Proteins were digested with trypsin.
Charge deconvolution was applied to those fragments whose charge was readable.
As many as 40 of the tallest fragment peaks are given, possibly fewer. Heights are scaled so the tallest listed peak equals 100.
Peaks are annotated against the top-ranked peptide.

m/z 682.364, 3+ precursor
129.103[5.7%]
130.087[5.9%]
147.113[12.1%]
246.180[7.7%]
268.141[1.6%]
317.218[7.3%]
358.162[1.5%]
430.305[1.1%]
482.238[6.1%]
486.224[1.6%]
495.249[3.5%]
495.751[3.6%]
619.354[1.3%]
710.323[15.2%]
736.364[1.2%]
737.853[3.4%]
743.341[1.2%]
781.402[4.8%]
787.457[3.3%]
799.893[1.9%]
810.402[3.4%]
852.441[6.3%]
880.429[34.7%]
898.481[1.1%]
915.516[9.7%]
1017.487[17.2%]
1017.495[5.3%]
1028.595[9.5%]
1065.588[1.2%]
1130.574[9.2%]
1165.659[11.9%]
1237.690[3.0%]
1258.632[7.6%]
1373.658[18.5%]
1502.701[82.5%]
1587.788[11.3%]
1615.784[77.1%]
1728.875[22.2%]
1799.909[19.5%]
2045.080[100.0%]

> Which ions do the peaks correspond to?
147.11 is y1 +K, 246.18 is y2 +V, 317.22 is y3 +A, 430.31 is y4 +I, 787.46 is y7 +DEL, 915.52 is y8 +Q, 1028.60 is y9 +L, 1165.66 is y10 +H, 268.14 is b2 +[-17.0265]-QR, 482.24 is b4 +VD, 710.32 is b6 +NN, 880.43 is b8 +VA, 1017.49 is b9 +H, 1130.57 is b10 +L, 1258.63 is b11 +Q, 1373.66 is b12 +D, 1502.70 is b13 +E, 1615.78 is b14 +L, 1728.88 is b15 +I, 1799.91 is b16 +A, 129.10 is y1-H2O, 130.09 is y1-NH3, 898.48 is y8-NH3, 743.34 is b13-NH3++, 1587.79 is a14, 2045.08 is p, 358.16 is internal DEL, 486.22 is internal LQDE

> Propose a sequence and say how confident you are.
{"[-17.0265]-QRVDNNVAHLQDELIAVK": "99%"}

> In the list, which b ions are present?
b2, b4, b6, b8, b9, b10, b11, b12, b13, b14, b15 and b16.

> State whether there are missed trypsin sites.
Missed cleavages: 1; C-terminal to R2.